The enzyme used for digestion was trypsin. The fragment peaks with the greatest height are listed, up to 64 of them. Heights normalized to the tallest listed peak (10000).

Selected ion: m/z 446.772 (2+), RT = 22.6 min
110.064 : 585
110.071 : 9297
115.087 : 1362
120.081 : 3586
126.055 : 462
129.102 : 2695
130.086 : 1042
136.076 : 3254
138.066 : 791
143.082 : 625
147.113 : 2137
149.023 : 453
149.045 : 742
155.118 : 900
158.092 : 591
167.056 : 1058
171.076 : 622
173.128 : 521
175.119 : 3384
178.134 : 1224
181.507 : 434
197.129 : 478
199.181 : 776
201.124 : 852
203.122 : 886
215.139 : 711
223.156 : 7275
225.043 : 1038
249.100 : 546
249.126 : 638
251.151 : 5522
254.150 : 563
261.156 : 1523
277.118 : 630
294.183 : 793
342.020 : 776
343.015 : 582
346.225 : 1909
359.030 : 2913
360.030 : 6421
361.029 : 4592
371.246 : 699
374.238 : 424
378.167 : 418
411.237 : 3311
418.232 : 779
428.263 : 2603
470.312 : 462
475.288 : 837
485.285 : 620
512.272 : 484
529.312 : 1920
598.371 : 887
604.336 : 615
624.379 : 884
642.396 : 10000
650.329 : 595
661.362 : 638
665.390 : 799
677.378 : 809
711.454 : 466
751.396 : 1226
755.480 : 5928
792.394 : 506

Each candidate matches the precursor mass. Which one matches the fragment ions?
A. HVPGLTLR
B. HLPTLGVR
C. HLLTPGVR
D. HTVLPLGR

C

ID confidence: 99%
Peak assignments: {"immonium H": 110.07, "y1-NH3": 158.09, "y1": 175.12, "internal LT-H2O": 197.13, "internal LT": 215.14, "a2": 223.16, "b2": 251.15, "internal PGV": 254.15, "b3-H2O": 346.23, "y4-NH3": 411.24, "y4": 428.26, "y5": 529.31, "y6": 642.40, "y7": 755.48}